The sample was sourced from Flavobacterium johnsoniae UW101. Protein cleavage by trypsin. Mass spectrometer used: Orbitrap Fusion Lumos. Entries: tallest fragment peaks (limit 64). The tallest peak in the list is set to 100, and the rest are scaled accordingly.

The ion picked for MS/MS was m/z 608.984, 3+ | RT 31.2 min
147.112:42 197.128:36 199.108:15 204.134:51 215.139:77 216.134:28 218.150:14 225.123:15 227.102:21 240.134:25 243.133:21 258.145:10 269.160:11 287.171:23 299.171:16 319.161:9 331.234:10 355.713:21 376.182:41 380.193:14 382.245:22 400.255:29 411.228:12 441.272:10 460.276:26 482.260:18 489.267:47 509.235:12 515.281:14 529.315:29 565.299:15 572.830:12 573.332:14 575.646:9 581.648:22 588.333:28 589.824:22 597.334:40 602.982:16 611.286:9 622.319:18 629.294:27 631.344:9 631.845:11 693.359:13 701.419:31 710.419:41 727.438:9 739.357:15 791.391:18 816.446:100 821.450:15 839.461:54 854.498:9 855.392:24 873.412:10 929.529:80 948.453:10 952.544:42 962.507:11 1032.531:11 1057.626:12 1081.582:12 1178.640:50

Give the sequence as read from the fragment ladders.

The precursor ion (m/z 608.984, charge 3+) has a neutral mass of 1823.930 Da.

y ladder as read from the C-terminus, with water plus a proton (19.018) as the base:
y1 147.112: +128.094 = K
y2 218.150: +71.038 = A
y3 331.234: +113.084 = L/I
y4 460.276: +129.042 = E
y5 597.334: +137.058 = H
y6 710.419: +113.085 = L/I
y7 839.461: +129.042 = E
y8 952.544: +113.083 = L/I
y9 1081.582: +129.038 = E
y10 1178.640: +97.058 = P
From the last y ion to the whole peptide (MH+): 646.30 = a gap (residues unknown)

That gives (646.30 Da)PELELHELAK; these steps do not settle the rest. L = Leu or Ile.

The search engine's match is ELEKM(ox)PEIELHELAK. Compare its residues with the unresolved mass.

Gap 646.30 -> ELEKM(ox) (646.300)
Calculated mass 1823.934 Da; observed 1823.930 Da.

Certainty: secure
Peak annotations: 147.112 [y1], 199.108 [internal PE-CO], 215.139 [a2], 218.150 [y2], 225.123 [b2-H2O], 227.102 [internal PE], 240.134 [internal EK-H2O], 243.133 [b2], 258.145 [internal EK], 299.171 [y5++], 331.234 [y3], 355.713 [y6++], 380.193 [internal ELH], 411.228 [y7-H2O++], 460.276 [y4], 482.260 [b4-H2O], 509.235 [internal ELHE], 589.824 [y10++], 597.334 [y5], 602.982 [prec-H2O+++], 629.294 [b5-H2O], 710.419 [y6], 821.450 [y7-H2O], 839.461 [y7], 855.392 [b7-H2O], 952.544 [y8], 1081.582 [y9], 1178.640 [y10]
Probable second peptide in the scan: ASKIDLVLGDGK, charge 2, m/z 608.35; its peaks: 204.134 [y2], 287.171 [b3], 319.161 [y3], 376.182 [y4], 400.255 [b4], 489.267 [y5], 515.281 [b5], 588.333 [y6], 701.419 [y7], 727.438 [b7], 816.446 [y8], 929.529 [y9], 1057.626 [y10]